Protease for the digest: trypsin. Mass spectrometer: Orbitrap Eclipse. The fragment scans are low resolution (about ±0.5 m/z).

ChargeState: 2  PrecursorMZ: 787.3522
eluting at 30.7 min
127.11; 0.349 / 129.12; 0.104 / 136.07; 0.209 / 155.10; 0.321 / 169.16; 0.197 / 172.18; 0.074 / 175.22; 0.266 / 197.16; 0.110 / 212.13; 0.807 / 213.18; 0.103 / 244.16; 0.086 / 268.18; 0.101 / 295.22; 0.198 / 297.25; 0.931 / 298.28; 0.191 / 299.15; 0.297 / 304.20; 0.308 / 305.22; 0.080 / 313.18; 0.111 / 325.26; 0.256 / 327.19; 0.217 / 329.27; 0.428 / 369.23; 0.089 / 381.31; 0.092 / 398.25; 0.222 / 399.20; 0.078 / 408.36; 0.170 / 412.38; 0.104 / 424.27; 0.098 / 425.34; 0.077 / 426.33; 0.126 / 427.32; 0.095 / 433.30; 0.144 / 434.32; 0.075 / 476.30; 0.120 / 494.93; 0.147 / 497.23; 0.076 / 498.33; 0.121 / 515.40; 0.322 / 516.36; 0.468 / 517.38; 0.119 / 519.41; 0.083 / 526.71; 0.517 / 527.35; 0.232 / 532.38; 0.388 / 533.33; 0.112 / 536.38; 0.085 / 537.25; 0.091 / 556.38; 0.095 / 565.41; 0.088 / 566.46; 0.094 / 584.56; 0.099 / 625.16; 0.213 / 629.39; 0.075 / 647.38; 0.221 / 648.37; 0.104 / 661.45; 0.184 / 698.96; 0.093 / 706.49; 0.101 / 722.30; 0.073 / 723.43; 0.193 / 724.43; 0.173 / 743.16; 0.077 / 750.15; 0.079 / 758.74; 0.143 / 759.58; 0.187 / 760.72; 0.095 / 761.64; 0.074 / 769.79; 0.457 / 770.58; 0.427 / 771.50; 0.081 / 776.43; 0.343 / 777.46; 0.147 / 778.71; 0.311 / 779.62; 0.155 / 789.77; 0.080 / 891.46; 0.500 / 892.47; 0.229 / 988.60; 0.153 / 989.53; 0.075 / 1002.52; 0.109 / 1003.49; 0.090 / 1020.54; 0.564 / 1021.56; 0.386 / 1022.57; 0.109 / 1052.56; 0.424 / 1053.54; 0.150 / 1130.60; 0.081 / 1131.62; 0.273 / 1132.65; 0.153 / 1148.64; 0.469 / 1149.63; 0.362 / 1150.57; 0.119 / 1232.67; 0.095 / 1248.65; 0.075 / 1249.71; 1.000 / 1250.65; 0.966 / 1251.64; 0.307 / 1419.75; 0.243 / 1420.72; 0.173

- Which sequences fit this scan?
  GPGLTQEDEDVEER
ID confidence: firm
Other possibilities: none

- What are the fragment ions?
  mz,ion
127.11,a2
155.10,b2
175.22,y1
212.13,b3
297.25,a4
304.20,y2
325.26,b4
398.25,a5
408.36,b5-18
426.33,b5
433.30,y3
532.38,y4
533.33,y4 isotope
536.38,b6-18
629.39,y5-18
647.38,y5
648.37,y5 isotope
750.15,y13-18^2+
776.43,y6
777.46,y6 isotope
778.71,precursor-18^2+
891.46,y7
892.47,y7 isotope
1002.52,y8-18
1020.54,y8
1021.56,y8 isotope
1148.64,y9
1149.63,y9 isotope
1249.71,y10
1250.65,y10 isotope
1419.75,y12
1420.72,y12 isotope

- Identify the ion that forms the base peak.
  The identity of the m/z 1249.71 peak is y10: the last 10 residues (TQEDEDVEER), charge 1+.

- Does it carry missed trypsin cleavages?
  Zero missed sites.

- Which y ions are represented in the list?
  y1, y2, y3, y4, y5, y6, y7, y8, y9, y10 and y12.

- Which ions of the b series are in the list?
  b2, b3, b4 and b5.